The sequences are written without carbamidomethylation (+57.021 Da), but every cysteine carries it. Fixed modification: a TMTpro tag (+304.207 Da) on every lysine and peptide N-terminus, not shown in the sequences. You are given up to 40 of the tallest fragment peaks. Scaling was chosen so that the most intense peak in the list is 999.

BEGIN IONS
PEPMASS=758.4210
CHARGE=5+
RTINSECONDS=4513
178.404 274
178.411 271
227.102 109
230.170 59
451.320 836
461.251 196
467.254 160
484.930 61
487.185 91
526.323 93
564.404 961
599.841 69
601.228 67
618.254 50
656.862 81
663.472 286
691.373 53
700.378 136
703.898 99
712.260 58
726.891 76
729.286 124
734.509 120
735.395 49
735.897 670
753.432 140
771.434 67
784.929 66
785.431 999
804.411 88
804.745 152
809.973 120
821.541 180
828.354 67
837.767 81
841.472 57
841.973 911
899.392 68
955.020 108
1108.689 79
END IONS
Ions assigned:
451.320 y1
564.404 y2
663.472 y3
734.509 y4
821.541 y5
1108.689 y8
526.323 b4²⁺
599.841 b5²⁺
656.862 b6²⁺
700.378 b7²⁺
735.897 b8²⁺
785.431 b9²⁺
841.973 b10²⁺
955.020 b12²⁺
691.373 b7-H2O²⁺
726.891 b8-H2O²⁺
227.102 int PE
487.185 int PEME
601.228 int PEMEN
729.286 int PEMENQ
Matches:
  KGEQM(ox)NSAVLPEMENQVAVSSLSAVIK, firm
Modifications: oxidation on M5; Calculated monoisotopic mass: 3787.0681 Da; Error: +0.1 ppm; Bonds covered: 14 of 26; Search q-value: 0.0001; Protein match: DNA mismatch repair protein Msh2 (MSH2, P43246); Precursor neutral mass: 3787.069 Da; Stretches of unproven order: K1-Q4, P11-E12, M13-V19, S20-L22

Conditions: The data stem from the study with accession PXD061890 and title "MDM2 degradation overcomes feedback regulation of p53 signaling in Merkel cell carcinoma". The sample was prepared from Homo sapiens. The sample was digested using trypsin. Instrument used: Orbitrap Fusion Lumos. Fragmentation used: HCD.